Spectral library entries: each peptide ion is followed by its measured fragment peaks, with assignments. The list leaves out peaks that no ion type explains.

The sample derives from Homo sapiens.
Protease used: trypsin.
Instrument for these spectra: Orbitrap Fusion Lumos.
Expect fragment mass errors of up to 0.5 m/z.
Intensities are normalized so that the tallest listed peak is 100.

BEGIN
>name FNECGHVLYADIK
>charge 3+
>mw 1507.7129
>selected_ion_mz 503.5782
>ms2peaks
120.2 [100%] <imm F>
129.2 [42%] <y1-H2O>
136.1 [51%] <imm Y>
147.1 [71%] <y1>
234.2 [14%] <a2>
242.2 [10%] <y2-H2O>
244.1 [16%] <b2-H2O>
245.1 [18%] <b2-NH3>
260.2 [81%] <y2>
262.1 [24%] <b2>
375.2 [13%] <y3>
446.3 [12%] <y4>
494.2 [13%] <b4>
508.3 [12%] <y9++>
609.4 [18%] <y5>
681.6 [14%] <y12++ or b12++>
722.4 [27%] <y6>
821.5 [18%] <y7>
END
Confidence: very strong, 99%